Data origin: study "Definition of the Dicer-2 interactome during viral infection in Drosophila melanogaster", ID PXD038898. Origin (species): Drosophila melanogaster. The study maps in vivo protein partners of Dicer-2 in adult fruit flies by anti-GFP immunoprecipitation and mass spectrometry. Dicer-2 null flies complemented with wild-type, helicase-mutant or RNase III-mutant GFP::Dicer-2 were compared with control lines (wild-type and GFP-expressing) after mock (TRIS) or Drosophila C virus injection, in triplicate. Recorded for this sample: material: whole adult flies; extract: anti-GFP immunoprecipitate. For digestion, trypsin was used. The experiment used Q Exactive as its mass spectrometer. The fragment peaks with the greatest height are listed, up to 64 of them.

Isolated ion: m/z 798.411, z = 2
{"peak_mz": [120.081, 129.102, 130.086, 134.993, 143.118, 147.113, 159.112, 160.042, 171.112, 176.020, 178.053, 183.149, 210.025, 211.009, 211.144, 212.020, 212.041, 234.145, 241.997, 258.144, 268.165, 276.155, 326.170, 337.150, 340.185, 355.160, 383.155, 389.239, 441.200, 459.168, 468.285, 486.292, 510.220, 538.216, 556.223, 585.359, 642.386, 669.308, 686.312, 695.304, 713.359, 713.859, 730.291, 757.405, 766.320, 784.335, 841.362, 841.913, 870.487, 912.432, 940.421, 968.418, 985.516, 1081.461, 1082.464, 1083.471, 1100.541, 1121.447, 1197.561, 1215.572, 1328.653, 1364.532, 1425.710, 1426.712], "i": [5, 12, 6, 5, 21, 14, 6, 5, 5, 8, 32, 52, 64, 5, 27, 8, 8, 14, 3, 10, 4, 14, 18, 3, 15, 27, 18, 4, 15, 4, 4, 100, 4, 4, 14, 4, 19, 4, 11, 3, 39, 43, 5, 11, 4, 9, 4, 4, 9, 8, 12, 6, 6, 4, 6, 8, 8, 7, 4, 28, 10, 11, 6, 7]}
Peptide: GIPLDDDLDGVPLEK
Probability correct: 99%
Alternative assignments: none
Modifications: none; Matched intensity: 53%; Cleavages seen: 13 of 14; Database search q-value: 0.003; Taxon: Drosophila melanogaster; Order taken from the database: G1-I2
Fragment annotation: y4 (486.292), y13^2+ M+1 (713.859), y13^2+ (713.359), y11 (1215.572), a2 (143.118), y6 (642.386), int PLD (326.170), int PLDD (441.200), int PLE (340.185), y1 (147.113), int PLDDD (556.223), y2 (276.155), y1-H2O (129.102), y7 (757.405), y12 (1328.653), y2-H2O (258.144), y8 (870.487), y10 (1100.541), y13 M+1 (1426.712), y13 (1425.710), y9 (985.516), y1-NH3 (130.086), b2 (171.112), y4-H2O (468.285), int PLDDDL (669.308), y5 (585.359), y3 (389.239), int LDDD (459.168), b3 (268.165), y11-H2O (1197.561)